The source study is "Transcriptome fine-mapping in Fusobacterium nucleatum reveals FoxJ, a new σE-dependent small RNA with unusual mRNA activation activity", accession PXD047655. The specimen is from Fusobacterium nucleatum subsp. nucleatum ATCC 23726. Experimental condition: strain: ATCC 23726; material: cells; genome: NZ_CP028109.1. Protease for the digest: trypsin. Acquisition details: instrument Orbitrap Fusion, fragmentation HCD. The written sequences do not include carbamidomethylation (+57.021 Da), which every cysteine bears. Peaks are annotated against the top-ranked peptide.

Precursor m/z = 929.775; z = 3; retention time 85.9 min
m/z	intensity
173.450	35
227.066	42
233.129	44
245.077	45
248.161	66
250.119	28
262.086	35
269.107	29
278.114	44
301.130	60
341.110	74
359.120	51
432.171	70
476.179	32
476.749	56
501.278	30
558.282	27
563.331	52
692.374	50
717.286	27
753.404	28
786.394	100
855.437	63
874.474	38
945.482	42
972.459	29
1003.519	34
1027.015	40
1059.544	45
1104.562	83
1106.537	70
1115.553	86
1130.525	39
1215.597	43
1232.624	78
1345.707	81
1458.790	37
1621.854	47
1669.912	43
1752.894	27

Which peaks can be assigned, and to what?
248.161: y2, 874.474: y7, 1003.519: y8, 1104.562: y9, 1232.624: y10, 1345.707: y11, 1458.790: y12, 1621.854: y13, 1752.894: y14, 945.482: y15^2, 1027.015: y16^2, 245.077: b2, 359.120: b3, 1215.597: y10-NH3, 227.066: b2-H2O, 341.110: b3-H2O, 717.286: b6-H2O, 250.119: internal NY-CO, 269.107: internal HM, 278.114: internal NY, 301.130: internal YH, 432.171: internal YHM

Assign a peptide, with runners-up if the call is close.
EDNYNVYHMYIIQTENRNELTK (very strong)

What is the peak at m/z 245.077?
Peak m/z 245.077 -> b2: the first 2 residues (ED), charge 1+.